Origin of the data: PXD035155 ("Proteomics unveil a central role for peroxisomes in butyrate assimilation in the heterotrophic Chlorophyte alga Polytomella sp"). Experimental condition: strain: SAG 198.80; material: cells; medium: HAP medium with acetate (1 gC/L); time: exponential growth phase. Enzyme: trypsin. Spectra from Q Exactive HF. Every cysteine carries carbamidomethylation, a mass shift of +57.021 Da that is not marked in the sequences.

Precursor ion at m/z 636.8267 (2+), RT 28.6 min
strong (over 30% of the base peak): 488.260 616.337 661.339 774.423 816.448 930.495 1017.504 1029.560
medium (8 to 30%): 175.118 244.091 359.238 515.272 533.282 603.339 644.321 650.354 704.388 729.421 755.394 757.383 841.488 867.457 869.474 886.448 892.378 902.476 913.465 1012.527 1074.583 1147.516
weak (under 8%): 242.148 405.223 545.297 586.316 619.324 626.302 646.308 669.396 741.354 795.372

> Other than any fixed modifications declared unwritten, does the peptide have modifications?
No modifications to list.

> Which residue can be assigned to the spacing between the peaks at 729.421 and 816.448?
Gap of 87.027 observed, consistent with residue mass 87.032 for serine (S).

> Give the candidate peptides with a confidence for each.
DQVNSLAADLAR, 99%

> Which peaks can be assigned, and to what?
930.495 y9, 1029.560 y10, 816.448 y8, 616.337 y6, 244.091 b2, 913.465 y9-NH3, 729.421 y7, 175.118 y1, 1012.527 y10-NH3, 359.238 y3, 545.297 y5

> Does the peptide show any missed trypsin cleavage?
The peptide contains none.

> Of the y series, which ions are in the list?
y1, y3, y5, y6, y7, y8, y9 and y10.

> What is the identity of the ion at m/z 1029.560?
Identity of m/z 1029.560: y10 - the last 10 residues (VNSLAADLAR), charge 1+.